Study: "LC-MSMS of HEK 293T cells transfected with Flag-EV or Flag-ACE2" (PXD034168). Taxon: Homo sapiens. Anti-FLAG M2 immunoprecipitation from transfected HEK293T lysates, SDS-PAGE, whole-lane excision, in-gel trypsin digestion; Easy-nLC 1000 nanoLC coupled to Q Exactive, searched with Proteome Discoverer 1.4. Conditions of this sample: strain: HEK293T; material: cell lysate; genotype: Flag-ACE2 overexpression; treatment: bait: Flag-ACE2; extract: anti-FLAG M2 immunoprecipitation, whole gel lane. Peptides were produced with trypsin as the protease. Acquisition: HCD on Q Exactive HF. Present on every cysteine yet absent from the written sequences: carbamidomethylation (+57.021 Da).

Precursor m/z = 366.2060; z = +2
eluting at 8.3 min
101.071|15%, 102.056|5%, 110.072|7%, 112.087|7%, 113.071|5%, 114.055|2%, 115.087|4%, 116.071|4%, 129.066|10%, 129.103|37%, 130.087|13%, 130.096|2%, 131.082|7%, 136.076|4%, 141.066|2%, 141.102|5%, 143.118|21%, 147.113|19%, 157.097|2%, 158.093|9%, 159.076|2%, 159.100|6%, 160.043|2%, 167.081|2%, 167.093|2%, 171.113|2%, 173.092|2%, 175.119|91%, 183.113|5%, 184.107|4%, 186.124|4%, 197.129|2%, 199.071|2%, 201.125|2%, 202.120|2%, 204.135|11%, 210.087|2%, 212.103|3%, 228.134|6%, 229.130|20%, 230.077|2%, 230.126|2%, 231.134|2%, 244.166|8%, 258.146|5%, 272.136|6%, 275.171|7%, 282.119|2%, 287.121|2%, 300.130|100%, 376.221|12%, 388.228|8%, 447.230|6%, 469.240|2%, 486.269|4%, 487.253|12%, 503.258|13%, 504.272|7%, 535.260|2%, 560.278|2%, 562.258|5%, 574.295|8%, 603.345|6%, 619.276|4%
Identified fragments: 147.113 y1; 204.135 y2; 275.171 y3; 376.221 y4; 504.272 y5; 603.345 y6; 129.066 b2; 228.134 b3; 129.103 y1-18; 130.087 y1-17; 186.124 y2-18; 258.146 y3-17; 486.269 y5-18; 487.253 y5-17; 101.071 a2
Peptide matches:
* GAVQTAGK (very high)
Formula: C30H54N10O11
Precursor mass error: +0.1 ppm
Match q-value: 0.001
Protein match: 28S rRNA (cytosine(4447)-C(5))-methyltransferase (NOP2, P46087)
Taxon: Homo sapiens
Measured neutral mass: 730.397 Da
Order not shown by the fragments: G1-A2